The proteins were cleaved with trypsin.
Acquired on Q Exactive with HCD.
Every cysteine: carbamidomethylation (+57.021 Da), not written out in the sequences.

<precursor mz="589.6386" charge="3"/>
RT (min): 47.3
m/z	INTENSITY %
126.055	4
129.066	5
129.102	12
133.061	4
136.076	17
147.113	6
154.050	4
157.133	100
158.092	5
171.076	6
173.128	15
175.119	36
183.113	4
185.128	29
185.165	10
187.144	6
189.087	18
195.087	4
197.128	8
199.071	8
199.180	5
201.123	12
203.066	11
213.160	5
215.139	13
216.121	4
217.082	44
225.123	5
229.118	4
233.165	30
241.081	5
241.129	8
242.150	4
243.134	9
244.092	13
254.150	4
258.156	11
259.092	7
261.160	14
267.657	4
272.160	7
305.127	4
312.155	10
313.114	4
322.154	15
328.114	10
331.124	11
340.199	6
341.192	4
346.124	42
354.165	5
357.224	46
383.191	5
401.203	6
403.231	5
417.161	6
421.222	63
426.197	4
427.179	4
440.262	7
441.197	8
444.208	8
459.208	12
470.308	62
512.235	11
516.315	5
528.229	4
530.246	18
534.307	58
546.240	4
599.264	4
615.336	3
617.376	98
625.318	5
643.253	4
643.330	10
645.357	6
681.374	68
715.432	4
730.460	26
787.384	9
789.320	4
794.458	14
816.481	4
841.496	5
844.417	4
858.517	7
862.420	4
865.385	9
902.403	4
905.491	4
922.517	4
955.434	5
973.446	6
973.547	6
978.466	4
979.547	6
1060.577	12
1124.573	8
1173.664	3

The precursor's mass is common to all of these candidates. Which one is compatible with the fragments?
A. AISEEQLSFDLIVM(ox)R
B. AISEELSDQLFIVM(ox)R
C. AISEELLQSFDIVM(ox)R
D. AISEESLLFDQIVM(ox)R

The peptide is AISEELSDQLFIVM(ox)R (B). A count of matched b and y ions gives 9 for A, 16 for B, 11 for C and 9 for D.

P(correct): 99%
Identified fragments: a2 at 157.133, y1-NH3 at 158.092, y1 at 175.119, b2 at 185.128, b3-H2O at 254.150, y2-CH4SO at 258.156, y4++ at 267.657, b3 at 272.160, y2-NH3 at 305.127, int SDQ-H2O at 313.114, y2 at 322.154, int SEE-H2O at 328.114, int SDQ at 331.124, y5++ at 341.192, int SEE at 346.124, y3-CH4SO at 357.224, b4-H2O at 383.191, b4 at 401.203, y3 at 421.222, int LSDQ at 444.208, int ISEE at 459.208, y4-CH4SO at 470.308, b5-H2O at 512.235, b5 at 530.246, y4 at 534.307, a6 at 615.336, y5-CH4SO at 617.376, b6-H2O at 625.318, b6 at 643.330, y5 at 681.374, y6-CH4SO at 730.460, y6 at 794.458, y7-CH4SO at 858.517, y7-NH3 at 905.491, y7 at 922.517, b9-H2O at 955.434, b9 at 973.446, y8-CH4SO at 973.547, y9-CH4SO at 1060.577, y9 at 1124.573, y10-CH4SO at 1173.664